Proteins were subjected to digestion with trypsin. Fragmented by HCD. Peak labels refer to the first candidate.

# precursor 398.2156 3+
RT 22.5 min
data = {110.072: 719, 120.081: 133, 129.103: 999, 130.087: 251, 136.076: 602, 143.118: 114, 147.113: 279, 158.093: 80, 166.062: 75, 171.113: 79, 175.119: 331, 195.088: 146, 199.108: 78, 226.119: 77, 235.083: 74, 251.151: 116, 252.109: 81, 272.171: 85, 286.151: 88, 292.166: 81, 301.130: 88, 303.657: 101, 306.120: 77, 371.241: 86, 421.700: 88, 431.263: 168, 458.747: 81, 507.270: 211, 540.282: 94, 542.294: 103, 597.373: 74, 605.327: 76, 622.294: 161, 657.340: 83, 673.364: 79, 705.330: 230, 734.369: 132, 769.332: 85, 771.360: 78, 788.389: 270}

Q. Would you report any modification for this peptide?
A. No, nothing to report.

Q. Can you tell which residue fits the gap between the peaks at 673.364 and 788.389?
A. The spacing comes out at 115.025. That corresponds to aspartate (D), residue mass 115.027.

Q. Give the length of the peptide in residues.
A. It contains 10 residues.

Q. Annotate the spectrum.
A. 147.113 -> y1 +K | 431.263 -> y4 +GNL | 673.364 -> y6 +NQ | 788.389 -> y7 +D | 458.747 -> y8^2+ +K | 540.282 -> y9^2+ +Y | 129.103 -> y1-H2O | 130.087 -> y1-NH3 | 542.294 -> y5-NH3 | 771.360 -> y7-NH3 | 136.076 -> imm(Y)

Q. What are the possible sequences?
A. LYKDNQGNLK
Probability correct: 99%

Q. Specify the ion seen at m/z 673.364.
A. The annotation at m/z 673.364 is y6, which stands for the last 6 residues (NQGNLK), charge 1+.

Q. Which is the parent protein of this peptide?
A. 17S U2 SnRNP complex component HTATSF1 (HTATSF1, O43719, Homo sapiens), residues 172 to 181.

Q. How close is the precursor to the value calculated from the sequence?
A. Calculated m/z 398.2155 implies an error of +0.2 ppm.

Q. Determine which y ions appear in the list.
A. y1, y4, y6, y7, y8 and y9.